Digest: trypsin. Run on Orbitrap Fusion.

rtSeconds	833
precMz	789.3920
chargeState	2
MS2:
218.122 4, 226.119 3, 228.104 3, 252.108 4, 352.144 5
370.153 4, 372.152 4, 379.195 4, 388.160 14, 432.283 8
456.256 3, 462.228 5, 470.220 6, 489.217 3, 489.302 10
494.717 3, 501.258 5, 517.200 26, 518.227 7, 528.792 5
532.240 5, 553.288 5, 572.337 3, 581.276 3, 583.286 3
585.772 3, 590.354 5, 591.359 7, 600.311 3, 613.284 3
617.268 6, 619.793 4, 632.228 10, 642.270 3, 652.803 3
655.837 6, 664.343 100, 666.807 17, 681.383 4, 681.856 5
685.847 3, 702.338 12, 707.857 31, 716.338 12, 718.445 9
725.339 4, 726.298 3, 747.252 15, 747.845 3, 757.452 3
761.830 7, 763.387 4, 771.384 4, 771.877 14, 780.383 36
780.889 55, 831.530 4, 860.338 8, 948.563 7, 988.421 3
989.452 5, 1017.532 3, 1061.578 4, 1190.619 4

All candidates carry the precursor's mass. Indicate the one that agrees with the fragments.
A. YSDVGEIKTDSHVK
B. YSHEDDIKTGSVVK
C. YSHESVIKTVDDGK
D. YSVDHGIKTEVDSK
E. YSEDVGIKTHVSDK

The peptide is YSHEDDIKTGSVVK (B).

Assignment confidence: very high
Fragment ions:
y4: 432.283
y5: 489.302
y6: 590.354
y7: 718.445
y8: 831.530
y10: 1061.578
y11: 1190.619
y12²⁺: 664.343
y13²⁺: 707.857
b3: 388.160
b4: 517.200
b5: 632.228
b6: 747.252
b7: 860.338
b8: 988.421
b8²⁺: 494.717
b11²⁺: 617.268
b12²⁺: 666.807
b13²⁺: 716.338
y6-H2O: 572.337
y12-NH3²⁺: 655.837
b3-H2O: 370.153
precursor-H2O²⁺: 780.383
precursor-NH3²⁺: 780.889